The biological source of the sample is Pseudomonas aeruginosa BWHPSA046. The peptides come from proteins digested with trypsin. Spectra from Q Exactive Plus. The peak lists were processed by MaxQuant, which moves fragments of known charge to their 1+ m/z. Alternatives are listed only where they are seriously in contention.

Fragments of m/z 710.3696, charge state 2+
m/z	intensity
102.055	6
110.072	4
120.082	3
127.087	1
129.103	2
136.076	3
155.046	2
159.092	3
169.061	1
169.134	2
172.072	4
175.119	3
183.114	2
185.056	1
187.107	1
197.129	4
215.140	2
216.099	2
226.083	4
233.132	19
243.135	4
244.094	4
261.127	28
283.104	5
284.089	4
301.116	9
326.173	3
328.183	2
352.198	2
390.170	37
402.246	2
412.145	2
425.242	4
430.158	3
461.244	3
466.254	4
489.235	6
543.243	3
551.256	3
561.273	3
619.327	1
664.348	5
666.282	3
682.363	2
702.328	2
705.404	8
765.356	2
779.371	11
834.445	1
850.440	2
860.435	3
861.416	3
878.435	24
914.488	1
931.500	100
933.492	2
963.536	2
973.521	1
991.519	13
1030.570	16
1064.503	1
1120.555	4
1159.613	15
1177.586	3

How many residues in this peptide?
Residue count: 12.

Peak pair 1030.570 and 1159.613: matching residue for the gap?
The distance between the peaks is 129.043, which fits the residue mass of glutamate (E), 129.043.

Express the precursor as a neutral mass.
That works out to 1418.725 Da: (m/z − 1.00728) × 2.

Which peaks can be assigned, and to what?
- 175.12: y1 +R
- 402.25: y3 +VQ
- 705.40: y6 +GFV
- 834.45: y7 +E
- 931.50: y8 +P
- 466.25: y8 2+
- 1030.57: y9 +V
- 1159.61: y10 +E
- 261.13: b2 +M(ox)L
- 390.17: b3 +E
- 489.24: b4 +V
- 197.13: b2-CH4SO
- 326.17: b3-CH4SO
- 425.24: b4-CH4SO
- 233.13: a2
- 461.24: a4
- 215.14: internal LE-CO
- 243.14: internal LE
- 102.06: imm. E
- 120.08: imm. F

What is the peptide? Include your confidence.
1) M(ox)LEVPEGFVVQR [very strong]

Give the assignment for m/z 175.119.
That's y1 at m/z 175.119, in other words the last residue (R), charge 1+.